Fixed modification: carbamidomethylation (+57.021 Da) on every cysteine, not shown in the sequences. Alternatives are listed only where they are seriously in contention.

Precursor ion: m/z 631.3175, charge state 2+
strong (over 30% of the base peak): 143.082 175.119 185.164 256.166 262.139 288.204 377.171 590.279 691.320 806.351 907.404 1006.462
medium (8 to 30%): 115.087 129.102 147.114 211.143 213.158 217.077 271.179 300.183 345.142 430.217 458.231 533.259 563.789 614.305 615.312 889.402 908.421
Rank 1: AAIVTDTGGVDDK [near certain]
Modified residues: none | Theoretical neutral mass: 1260.6198 Da | Precursor mass error: +0.5 ppm | Matched intensity: 64% | Cleavages seen: 10 of 12 | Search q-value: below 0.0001 | Source protein: Lipoprotein (SP_0845, A0A0H2UPF3) | Residues: 40-52 | Organism: Streptococcus pneumoniae | Precursor neutral mass: 1260.620 Da
Fragment annotation:
  115.087 a2+
  129.102 y1-H2O+
  143.082 b2+
  147.114 y1+
  185.164 IV-CO internal
  213.158 IV internal
  256.166 b3+
  262.139 y2+
  377.171 y3+
  458.231 y4-H2O+
  533.259 y5+
  590.279 y6+
  691.320 y7+
  806.351 y8+
  889.402 y9-H2O+
  907.404 y9+
  1006.462 y10+

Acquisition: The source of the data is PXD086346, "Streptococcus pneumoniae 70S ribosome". Taxon: Streptococcus pneumoniae TIGR4. Recorded for this sample: strain: TIGR4; material: purified 70S ribosome; extract: in-gel trypsin digest, three gel slices. The sample was digested using trypsin. Spectra from Q Exactive HF.